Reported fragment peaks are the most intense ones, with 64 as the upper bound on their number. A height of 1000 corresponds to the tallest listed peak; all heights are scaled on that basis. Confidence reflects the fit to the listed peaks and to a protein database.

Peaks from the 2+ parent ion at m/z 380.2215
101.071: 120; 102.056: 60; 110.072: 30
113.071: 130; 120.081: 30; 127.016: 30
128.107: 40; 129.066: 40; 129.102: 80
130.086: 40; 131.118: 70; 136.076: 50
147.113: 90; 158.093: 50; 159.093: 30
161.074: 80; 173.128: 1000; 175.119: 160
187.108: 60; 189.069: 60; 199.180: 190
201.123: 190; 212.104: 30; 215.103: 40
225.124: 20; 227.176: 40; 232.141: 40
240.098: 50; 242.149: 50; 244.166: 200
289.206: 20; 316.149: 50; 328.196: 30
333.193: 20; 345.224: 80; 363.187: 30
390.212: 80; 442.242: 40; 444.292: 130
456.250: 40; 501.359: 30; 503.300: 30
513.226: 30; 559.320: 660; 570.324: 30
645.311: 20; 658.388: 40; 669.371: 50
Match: TVDVLGR
Conf.: firm
Elemental formula: C32H58N10O11
Calculated monoisotopic mass: 758.4287 Da
Matched intensity: 56%
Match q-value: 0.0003
From protein: Spectrin alpha chain, erythrocytic 1 (Spta1, P08032)
Protein positions: 2119-2125
Protein's organism: Mus musculus
Peptide ends: one end was not made by the enzyme
Order not shown by the fragments: none
Interpreted peaks:
y1-NH3 158.093
a2 173.128
y1 175.119
int(VD-CO) 187.108
b2 201.123
int(VD) 215.103
y2 232.141
b3 316.149
y3-NH3 328.196
y3 345.224
y4 444.292
y5 559.320
y6 658.388

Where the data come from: The material is from Mus musculus. Recorded for this sample: material: brain. Enzyme: trypsin. For these measurements the instrument was Q Exactive.